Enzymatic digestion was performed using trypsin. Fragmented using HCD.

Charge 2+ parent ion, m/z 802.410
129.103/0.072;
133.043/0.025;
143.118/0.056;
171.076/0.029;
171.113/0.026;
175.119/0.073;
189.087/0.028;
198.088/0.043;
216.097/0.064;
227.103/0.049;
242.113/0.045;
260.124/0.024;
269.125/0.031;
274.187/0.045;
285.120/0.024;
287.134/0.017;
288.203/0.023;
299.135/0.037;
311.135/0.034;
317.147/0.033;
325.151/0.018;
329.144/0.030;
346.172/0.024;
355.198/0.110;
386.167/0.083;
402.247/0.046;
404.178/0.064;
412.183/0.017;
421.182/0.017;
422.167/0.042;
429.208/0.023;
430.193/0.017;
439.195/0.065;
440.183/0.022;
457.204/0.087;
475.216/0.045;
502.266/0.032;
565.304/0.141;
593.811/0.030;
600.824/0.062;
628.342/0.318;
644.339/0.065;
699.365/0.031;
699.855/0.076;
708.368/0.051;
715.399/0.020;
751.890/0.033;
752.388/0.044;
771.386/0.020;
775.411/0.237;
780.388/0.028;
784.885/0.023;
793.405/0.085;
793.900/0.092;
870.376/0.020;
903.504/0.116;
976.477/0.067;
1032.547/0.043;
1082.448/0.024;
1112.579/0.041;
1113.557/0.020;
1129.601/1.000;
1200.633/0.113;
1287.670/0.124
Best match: TSQSAPEKFPENLR (0.99)
Calculated monoisotopic mass: 1602.8002 Da
Explained intensity: 82%
Neutral mass: 1602.805 Da
Fragment matches: y9 1129.60, y5 628.34, y6 775.41, y9^2 565.30, y11 1287.67, y7 903.50, y10 1200.63, internal PEK 355.20, precursor-17^2 793.90, b5-18 457.20, precursor-18^2 793.41, b4-18 386.17, y12-17^2 699.86, y1 175.12, b9 976.48, y11^2 644.34, internal SQ 216.10, b4 404.18, y10^2 600.82, y12^2 708.37, internal PE 227.10, y3 402.25, b5 475.22, y13^2 isotope 752.39, internal SQ-18 198.09, y8 1032.55, y9-17 1112.58, b3-18 299.14, b3 317.15, y13^2 751.89, internal PEKF 502.27, y12-18^2 699.37, internal QSA-18 269.13, b2-18 171.08, b2 189.09, y2 288.20, internal QSA 287.13